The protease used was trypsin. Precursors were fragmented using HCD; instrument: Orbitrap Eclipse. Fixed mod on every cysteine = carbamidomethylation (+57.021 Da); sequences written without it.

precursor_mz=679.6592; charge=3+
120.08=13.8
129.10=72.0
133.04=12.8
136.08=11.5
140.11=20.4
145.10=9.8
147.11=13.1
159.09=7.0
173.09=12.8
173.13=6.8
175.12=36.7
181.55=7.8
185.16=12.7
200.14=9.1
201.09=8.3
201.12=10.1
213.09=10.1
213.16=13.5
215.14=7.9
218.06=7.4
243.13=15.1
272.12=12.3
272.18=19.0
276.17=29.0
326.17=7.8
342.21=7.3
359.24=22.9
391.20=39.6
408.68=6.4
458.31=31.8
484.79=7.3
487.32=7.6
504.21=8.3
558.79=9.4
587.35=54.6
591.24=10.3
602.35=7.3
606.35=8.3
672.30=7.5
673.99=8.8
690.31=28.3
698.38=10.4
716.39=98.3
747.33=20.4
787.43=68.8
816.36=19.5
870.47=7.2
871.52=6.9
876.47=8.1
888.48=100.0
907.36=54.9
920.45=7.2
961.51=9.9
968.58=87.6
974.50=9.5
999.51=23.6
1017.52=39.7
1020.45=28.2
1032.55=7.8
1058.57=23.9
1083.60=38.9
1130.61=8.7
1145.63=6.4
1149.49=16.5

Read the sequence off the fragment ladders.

The precursor m/z of 679.6592 at charge 3+ translates to a neutral mass of 2035.956 Da.

Starting from water plus a proton (19.018), the y series reads from the C-terminus:
y1 175.12: +156.10 = R
y? 359.24: +184.12 = a gap consistent with A + L/I
y? 458.31: +99.07 = V
y? 587.35: +129.04 = E
y? 716.39: +129.04 = E
y? 787.43: +71.04 = A
y? 888.48: +101.05 = T
y? 1017.52: +129.04 = E
y? 1130.61: +113.09 = L/I
Step from the final y ion to the whole peptide (MH+): 906.35 = a gap of unknown composition

Take a proton (1.007) as the start and read the b series from the N-terminus:
b? 504.21: +503.20 = a gap of unknown composition
b? 591.24: +87.03 = S
b? 690.31: +99.07 = V
b? 747.33: +57.02 = G
b? 907.36: +160.03 = C(+57.02)
b? 1020.45: +113.09 = L/I
b? 1149.49: +129.04 = E

These singly charged ions give only part of the sequence: (503.20 Da)SVGCLETAEEV(184.12 Da)R. Each L may be isoleucine.

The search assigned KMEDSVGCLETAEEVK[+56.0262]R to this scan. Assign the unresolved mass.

503.20 = KMED (calculated 503.205)
184.12 = K[+56.0262] (calculated 184.121)
Whole peptide: calculated 2035.955 Da, measured 2035.956.

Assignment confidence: probable
Peak annotations:
m/z 133.04: Imm-C(cam)
m/z 145.10: TA-CO internal
m/z 173.09: TA internal
m/z 175.12: y1
m/z 201.09: AE internal
m/z 215.14: LE-CO internal
m/z 218.06: GC internal
m/z 243.13: LE internal
m/z 342.21: y2-NH3
m/z 359.24: y2
m/z 458.31: y3
m/z 504.21: b4
m/z 587.35: y4
m/z 591.24: b5
m/z 672.30: b6-H2O
m/z 690.31: b6
m/z 698.38: y5-H2O
m/z 716.39: y5
m/z 747.33: b7
m/z 787.43: y6
m/z 870.47: y7-H2O
m/z 888.48: y7
m/z 907.36: b8
m/z 999.51: y8-H2O
m/z 1017.52: y8
m/z 1020.45: b9
m/z 1130.61: y9
m/z 1149.49: b10